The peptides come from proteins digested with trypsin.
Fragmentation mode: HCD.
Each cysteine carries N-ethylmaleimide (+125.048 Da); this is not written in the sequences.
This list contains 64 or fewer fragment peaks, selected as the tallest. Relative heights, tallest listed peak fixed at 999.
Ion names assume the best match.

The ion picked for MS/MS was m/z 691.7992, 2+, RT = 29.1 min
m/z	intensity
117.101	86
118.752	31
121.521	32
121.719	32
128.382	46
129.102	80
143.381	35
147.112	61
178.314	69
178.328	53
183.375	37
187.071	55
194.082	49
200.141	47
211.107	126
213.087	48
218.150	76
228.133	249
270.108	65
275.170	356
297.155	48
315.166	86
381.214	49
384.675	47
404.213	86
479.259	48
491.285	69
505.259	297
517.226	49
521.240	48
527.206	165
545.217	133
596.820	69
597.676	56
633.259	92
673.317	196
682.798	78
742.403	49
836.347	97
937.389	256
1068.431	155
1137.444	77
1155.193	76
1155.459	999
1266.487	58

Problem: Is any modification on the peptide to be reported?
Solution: No.

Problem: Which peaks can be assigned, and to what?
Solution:
ion	m/z
y11	1155.459
y9	937.389
b2	228.133
y10	1068.431
b2-NH3	211.107
y8	836.347
y6-NH3	633.259
b3	315.166
y1-H2O	129.102
precursor-H2O++	682.798
y11-H2O	1137.444
y1	147.112
y12-NH3	1266.487
internal AD	187.071
y5	521.240
b3-H2O	297.155
a2	200.141

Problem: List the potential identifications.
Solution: VQSMTADEMGGEK (prob. 99%)

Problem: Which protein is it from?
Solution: DnaJ homologue subfamily C member 28 conserved domain-containing protein (AAT19DRAFT_16063, A0A2T0A5R2, Rhodotorula toruloides), residues 445 to 457 (shared; other genes: 1).

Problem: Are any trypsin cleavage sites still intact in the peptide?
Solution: Missed sites: 0.